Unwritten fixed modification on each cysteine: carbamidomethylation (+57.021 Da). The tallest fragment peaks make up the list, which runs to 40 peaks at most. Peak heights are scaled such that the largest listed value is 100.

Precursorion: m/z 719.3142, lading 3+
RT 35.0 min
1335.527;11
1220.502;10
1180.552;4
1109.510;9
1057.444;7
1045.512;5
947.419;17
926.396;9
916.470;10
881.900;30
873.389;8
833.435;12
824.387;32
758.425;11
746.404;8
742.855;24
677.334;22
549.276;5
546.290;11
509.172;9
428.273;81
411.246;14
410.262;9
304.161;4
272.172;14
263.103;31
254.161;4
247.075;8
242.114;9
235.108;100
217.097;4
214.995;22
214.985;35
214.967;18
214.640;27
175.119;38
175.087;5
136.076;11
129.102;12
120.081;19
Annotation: imm F (120.081), imm Y (136.076), y1 (175.119), y3 2+ (214.640), a2 (235.108), int. MD (247.075), int. PR (254.161), b2 (263.103), y3-H2O (410.262), y3-NH3 (411.246), y3 (428.273), b4 (509.172), y9 2+ (549.276), y12 2+ (677.334), y13 2+ (742.855), y6 (758.425), y14 2+ (824.387), y15-NH3 2+ (873.389), y15 2+ (881.900), y16 2+ (947.419)
Candidates, best first:
#1 DFMDYMGAQHSDSKDPRR (99%)
Elemental formula: C89H134N28O31S2; Precursor error: -0.2 ppm; Explained intensity: 69%; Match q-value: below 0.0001

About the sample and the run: Monoclonal antibodies were used to immunoprecipitate their target proteins from cell culture extracts, maize or zebrafish tissue lysates. The specific bands, identified by comparison with a negative antibody control on SDS-PAGE and Western blot, were excised and analysed by LC-MS/MS to identify the antigen. Recorded for this sample: material: SDS-PAGE gel band of immunoprecipitate; treatment: immunoprecipitation with monoclonal antibody; extract: antibody pull-down, in-gel digest. The protease used was trypsin. Fragmentation type: HCD.